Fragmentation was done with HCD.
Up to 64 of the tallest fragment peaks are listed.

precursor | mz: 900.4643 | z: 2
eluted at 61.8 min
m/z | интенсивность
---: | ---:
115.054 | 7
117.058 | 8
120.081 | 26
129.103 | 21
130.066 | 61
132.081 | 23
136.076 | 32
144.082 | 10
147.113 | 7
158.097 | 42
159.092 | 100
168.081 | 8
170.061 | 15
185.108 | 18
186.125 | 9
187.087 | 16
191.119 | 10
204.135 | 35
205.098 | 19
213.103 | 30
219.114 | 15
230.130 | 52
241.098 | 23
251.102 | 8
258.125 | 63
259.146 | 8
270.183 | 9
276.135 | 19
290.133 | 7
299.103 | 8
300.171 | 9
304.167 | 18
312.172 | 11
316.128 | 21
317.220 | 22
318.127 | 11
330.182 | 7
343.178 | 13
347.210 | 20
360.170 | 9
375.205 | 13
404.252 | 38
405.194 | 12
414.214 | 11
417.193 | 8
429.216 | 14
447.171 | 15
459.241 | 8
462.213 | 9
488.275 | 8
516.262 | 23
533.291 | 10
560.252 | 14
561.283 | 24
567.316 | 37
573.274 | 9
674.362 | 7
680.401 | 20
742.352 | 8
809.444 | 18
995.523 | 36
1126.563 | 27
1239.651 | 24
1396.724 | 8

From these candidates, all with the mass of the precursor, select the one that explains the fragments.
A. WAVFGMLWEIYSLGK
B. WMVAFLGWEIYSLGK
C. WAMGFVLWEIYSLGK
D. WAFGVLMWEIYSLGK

Candidate D. Matched b and y ions: 11 for A, 10 for B, 9 for C and 15 for D.

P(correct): 99%
Identified fragments: y1 147.113 | y2 204.135 | y3 317.220 | y4 404.252 | y5 567.316 | y6 680.401 | y7 809.444 | y8 995.523 | y9 1126.563 | y10 1239.651 | b2 258.125 | b3 405.194 | b4 462.213 | b5 561.283 | b6 674.362 | y1-H2O 129.103 | y2-H2O 186.125 | a2 230.130 | a5 533.291 | internal AF-CO 191.119 | internal FG 205.098 | internal AF 219.114 | internal YS 251.102 | internal GVL 270.183 | internal AFG 276.135 | internal MW-CO 290.133 | internal FGV 304.167 | internal WE 316.128 | internal MW 318.127 | internal AFGV 375.205 | internal WEI 429.216 | internal MWE 447.171 | internal LMWE 560.252 | imm. F 120.081 | imm. Y 136.076 | imm. W 159.092